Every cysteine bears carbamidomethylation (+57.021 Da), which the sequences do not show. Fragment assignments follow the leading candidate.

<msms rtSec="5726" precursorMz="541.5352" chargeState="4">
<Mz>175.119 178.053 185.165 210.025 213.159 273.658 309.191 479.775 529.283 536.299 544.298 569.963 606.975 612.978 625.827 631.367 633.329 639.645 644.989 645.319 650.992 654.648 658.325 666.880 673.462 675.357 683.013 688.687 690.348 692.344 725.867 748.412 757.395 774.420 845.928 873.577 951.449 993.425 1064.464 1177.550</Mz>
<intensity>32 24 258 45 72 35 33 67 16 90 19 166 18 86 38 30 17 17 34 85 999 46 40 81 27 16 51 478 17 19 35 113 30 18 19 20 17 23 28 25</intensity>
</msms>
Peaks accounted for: 175.119 y1 +R; 273.658 y4²⁺ +TNR; 675.357 y5 +E; 774.420 y6 +V; 479.775 y8²⁺ +AL; 544.298 y9²⁺ +E; 625.827 y10²⁺ +Y; 690.348 y11²⁺ +Q[+0.9840]; 725.867 y12²⁺ +A; 569.963 y14³⁺ +TR; 612.978 y15³⁺ +E; 650.992 y16³⁺ +N; 688.687 y17³⁺ +L; 213.159 b2 +VL; 529.283 y4-NH3; 658.325 y5-NH3; 757.395 y6-NH3; 845.928 y14-NH3²⁺; 309.191 b3-H2O; 185.165 a2
Peptide: VLNETRAQ[+0.9840]YEALVETNRR (95%)
Chemical formula: C91H151N29O32
Error: +1.7 ppm
Backbone bonds with an ion: 13 of 17
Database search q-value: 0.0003
Measured neutral mass: 2162.112 Da
Order not shown by the fragments: T5-R6, A11-L12, T15-R17

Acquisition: The study's record names Homo sapiens and Mus musculus. The proteins were cleaved with trypsin. Spectrometer: Q Exactive.